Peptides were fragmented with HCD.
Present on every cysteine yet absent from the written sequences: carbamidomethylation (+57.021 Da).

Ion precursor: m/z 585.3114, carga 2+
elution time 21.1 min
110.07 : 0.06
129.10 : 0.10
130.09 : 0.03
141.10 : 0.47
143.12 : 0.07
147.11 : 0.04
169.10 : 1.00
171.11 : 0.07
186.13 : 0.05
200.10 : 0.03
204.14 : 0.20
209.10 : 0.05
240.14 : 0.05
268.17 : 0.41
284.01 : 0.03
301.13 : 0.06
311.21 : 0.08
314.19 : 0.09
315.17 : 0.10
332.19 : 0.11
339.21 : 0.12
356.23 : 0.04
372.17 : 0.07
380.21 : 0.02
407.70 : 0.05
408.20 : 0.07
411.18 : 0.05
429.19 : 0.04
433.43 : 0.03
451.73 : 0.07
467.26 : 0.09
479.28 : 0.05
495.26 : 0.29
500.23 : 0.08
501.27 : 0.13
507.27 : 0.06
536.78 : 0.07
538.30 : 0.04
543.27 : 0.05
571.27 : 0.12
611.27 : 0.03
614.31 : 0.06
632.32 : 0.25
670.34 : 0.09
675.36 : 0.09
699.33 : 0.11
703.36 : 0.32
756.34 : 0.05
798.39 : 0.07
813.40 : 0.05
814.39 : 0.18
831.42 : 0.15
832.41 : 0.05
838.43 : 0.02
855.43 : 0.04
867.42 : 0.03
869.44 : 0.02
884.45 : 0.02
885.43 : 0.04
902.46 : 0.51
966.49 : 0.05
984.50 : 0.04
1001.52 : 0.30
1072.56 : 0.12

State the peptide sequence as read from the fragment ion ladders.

At charge 2+, a precursor m/z of 585.3114 gives a neutral mass of 1168.608 Da.

y series from the C-terminal end, starting value H2O + H+ (19.018):
y1 147.11: +128.09 = K
y2 204.14: +57.03 = G
y3 332.19: +128.05 = Q
y4 495.26: +163.07 = Y
y5 632.32: +137.06 = H
y6 703.36: +71.04 = A
y7 831.42: +128.06 = Q
y8 902.46: +71.04 = A
y9 1001.52: +99.06 = V
y10 1072.56: +71.04 = A
Spacing between the final y ion and MH+: 97.06 = P

b-ion series, N-terminus onward, starting at 1.007 (a proton):
b2 169.10: +168.09 = a gap, perhaps A + P
b3 268.17: +99.07 = V
b4 339.21: +71.04 = A
b5 467.26: +128.05 = Q
b6 538.30: +71.04 = A
b7 675.36: +137.06 = H
b8 838.43: +163.07 = Y
b9 966.49: +128.06 = Q
Spacing between the final b ion and MH+ minus water: 185.11 = a gap, perhaps G + K

Answer: the peptide is PAVAQAHYQGK, with calculated mass 1168.599 Da.

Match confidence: very high
Peak labels: imm H = 110.07, y1-18 = 129.10, y1-17 = 130.09, a2 = 141.10, int(AV-28) = 143.12, y1 = 147.11, b2 = 169.10, int(AV) = 171.11, y2-18 = 186.13, int(AQ) = 200.10, y2 = 204.14, int(AH) = 209.10, b3 = 268.17, int(HY) = 301.13, a4 = 311.21, y3-18 = 314.19, y3-17 = 315.17, y3 = 332.19, b4 = 339.21, int(AHY) = 372.17, y7-17^2 = 407.70, int(AQAH) = 408.20, int(HYQ) = 429.19, y8^2 = 451.73, b5 = 467.26, y4 = 495.26, int(QAHY) = 500.23, y9^2 = 501.27, y10^2 = 536.78, b6 = 538.30, y5 = 632.32, b7 = 675.36, y6 = 703.36, y7-17 = 814.39, y7 = 831.42, b8 = 838.43, y8-17 = 885.43, y8 = 902.46, b9 = 966.49, y9-17 = 984.50, y9 = 1001.52, y10 = 1072.56